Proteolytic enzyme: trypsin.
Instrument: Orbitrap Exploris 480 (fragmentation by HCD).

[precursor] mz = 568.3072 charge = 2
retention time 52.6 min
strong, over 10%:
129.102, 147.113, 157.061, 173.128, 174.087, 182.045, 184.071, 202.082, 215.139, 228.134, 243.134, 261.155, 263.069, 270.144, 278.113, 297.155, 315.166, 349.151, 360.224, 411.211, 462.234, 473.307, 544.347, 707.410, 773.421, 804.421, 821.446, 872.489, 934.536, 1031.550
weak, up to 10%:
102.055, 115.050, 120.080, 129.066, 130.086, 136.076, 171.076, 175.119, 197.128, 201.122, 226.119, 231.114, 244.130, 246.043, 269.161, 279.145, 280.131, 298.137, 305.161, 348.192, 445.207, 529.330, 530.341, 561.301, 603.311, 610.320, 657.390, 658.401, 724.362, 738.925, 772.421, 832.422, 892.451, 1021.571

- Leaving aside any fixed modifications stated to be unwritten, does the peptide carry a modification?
  The answer is no.

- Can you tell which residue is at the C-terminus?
  K (lysine).

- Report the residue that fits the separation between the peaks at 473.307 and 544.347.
  The peaks are 71.040 apart, matching alanine (A) with residue mass 71.037.

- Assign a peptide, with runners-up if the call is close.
  - NSINYALVNK (0.99)

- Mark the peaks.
    129.102 y1-18
  130.086 y1-17
  136.076 imm(Y)
  147.113 y1
  173.128 int(SI-28)
  174.087 a2
  184.071 b2-18
  201.122 int(SI)
  202.082 b2
  228.134 int(IN)
  244.130 y2-17
  261.155 y2
  278.113 int(NY)
  297.155 b3-18
  298.137 b3-17
  315.166 b3
  348.192 int(YAL)
  349.151 int(NYA)
  360.224 y3
  462.234 int(INYA)
  473.307 y4
  544.347 y5
  707.410 y6
  804.421 y7-17
  821.446 y7
  934.536 y8
  1021.571 y9

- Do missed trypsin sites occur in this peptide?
  No missed cleavages.